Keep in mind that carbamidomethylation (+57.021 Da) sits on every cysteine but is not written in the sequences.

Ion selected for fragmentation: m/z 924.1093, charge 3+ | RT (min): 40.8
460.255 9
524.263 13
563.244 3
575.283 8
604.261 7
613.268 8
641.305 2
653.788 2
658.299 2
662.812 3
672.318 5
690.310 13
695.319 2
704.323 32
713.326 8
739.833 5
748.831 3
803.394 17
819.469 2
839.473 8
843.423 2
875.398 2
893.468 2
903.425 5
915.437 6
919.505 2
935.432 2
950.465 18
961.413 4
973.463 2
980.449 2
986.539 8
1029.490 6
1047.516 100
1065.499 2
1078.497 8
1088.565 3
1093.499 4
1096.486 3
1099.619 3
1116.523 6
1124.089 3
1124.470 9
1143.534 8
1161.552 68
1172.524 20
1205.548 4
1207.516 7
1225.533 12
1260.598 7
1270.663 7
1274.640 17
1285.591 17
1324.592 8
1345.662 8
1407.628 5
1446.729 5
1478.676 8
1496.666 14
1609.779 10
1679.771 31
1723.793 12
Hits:
- M[Oxidation]VYDEIHGYTVTAINPFLDDSTPR - very strong, 99%
Modifications: oxidation on M1; Molecular formula: C123H184N30O41S; Calculated monoisotopic mass: 2769.2956 Da; Error: +3.8 ppm; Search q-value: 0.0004; Precursor neutral mass: 2769.306 Da
Identified fragments: 460.26 is y(4), 524.26 is y(9)²⁺, 575.28 is y(5), 604.26 is b(10)-H2O²⁺, 613.27 is b(10)²⁺, 653.79 is b(11)-H2O²⁺, 690.31 is y(6), 704.32 is b(12)-H2O²⁺, 713.33 is b(12)²⁺, 739.83 is b(13)-H2O²⁺, 803.39 is y(7), 950.47 is y(8), 961.41 is b(8), 1047.52 is y(9), 1096.49 is a(9), 1124.47 is b(9), 1143.53 is y(10)-H2O, 1161.55 is y(10), 1207.52 is b(10)-H2O, 1225.53 is b(10), 1260.60 is b(11)-CH4SO, 1274.64 is y(11), 1324.59 is b(11), 1407.63 is b(12)-H2O, 1446.73 is y(13), 1478.68 is b(13)-H2O, 1496.67 is b(13), 1609.78 is b(14), 1723.79 is b(15)

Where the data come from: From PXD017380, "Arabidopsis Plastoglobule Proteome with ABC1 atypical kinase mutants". Sample source (organism): Arabidopsis thaliana. Conditions of this sample: strain: Col-0; time: 2.5 weeks growth; medium: soil, 16 hour photoperiod. Digestion of the proteins employed trypsin. MS used: Q Exactive.